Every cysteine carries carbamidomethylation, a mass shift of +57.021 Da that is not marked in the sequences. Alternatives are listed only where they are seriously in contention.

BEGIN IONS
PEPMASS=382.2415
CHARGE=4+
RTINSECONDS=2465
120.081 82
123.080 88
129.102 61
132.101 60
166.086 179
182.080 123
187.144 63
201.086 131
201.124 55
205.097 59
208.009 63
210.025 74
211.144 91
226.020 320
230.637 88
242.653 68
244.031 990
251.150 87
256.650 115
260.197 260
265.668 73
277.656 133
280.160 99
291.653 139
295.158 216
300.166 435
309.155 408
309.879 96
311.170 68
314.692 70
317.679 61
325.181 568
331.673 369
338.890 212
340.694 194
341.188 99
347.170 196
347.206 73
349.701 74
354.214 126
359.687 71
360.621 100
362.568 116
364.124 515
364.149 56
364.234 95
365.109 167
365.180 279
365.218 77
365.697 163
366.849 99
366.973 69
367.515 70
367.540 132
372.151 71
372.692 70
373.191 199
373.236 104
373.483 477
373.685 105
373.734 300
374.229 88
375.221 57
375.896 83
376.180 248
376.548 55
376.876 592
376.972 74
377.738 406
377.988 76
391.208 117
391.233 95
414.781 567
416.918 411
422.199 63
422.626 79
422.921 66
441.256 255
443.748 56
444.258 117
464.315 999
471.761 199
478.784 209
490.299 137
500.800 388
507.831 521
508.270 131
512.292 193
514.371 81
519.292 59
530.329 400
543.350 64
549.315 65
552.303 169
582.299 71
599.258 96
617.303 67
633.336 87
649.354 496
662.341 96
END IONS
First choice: RIGNASVIKIVDIK
P(correct): 0.75
Other contenders: something else (0.25)
Precursor neutral mass: 1524.937 Da
Matched peaks: 129.102 (y1-H2O) | 256.650 (b5^2+) | 260.197 (y2) | 291.653 (b6-NH3^2+) | 300.166 (b6^2+) | 309.879 (y8^3+) | 338.890 (y9^3+) | 340.694 (b7-H2O^2+) | 341.188 (b7-NH3^2+) | 349.701 (b7^2+) | 362.568 (y10^3+) | 375.221 (y3) | 377.738 (parent-H2O^4+) | 377.988 (parent-NH3^4+) | 414.781 (y7^2+) | 422.921 (b12^3+) | 441.256 (b4) | 464.315 (y8^2+) | 507.831 (y9^2+) | 512.292 (b5) | 543.350 (y10^2+) | 582.299 (b6-NH3)

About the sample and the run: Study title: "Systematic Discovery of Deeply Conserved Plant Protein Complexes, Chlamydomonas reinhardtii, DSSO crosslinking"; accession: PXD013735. This one is from Chlamydomonas reinhardtii. The sample: run type: fraction series; strain: UTEX 90; material: whole-cell native extract; treatment: DSSO crosslinking (0.5 mM, 1 hour); extract: size exclusion chromatography fraction of native extract; fraction: SEC fraction 14. Protease used: chymotrypsin. Measured on Orbitrap Fusion Lumos (CID).